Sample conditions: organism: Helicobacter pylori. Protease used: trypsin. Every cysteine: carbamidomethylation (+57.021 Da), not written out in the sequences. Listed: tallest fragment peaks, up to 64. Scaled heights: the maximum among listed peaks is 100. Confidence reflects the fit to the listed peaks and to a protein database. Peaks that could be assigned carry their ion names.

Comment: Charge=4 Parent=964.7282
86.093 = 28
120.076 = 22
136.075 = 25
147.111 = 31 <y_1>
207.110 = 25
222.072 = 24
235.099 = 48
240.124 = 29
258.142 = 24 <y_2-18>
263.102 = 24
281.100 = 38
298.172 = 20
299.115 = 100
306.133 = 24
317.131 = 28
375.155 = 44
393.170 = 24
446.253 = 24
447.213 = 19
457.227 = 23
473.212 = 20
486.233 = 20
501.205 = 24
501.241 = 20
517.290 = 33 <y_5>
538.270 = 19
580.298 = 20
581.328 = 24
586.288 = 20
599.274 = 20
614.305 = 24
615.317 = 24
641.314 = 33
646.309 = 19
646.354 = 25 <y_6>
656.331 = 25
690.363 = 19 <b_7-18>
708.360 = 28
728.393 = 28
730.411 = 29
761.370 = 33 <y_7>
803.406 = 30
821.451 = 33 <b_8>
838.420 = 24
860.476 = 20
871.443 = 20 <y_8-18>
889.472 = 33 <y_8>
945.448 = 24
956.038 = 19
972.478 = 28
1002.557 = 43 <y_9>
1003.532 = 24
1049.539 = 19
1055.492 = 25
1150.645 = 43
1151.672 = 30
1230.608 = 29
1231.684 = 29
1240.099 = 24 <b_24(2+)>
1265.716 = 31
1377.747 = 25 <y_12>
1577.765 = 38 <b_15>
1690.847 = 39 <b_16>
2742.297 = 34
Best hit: KGVSAHQITTGEACHLEASMIEGAFDLLKDEGALEK
ID confidence: 90%
Molecular formula: C165H267N45O57S2; Precursor mass error: +0.5 ppm; Matched intensity: 23%; Cleavages seen: 10 of 35; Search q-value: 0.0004; From protein: Hydrogenase/urease maturation factor HypB (hypB, O25560); Protein's organism: Helicobacter pylori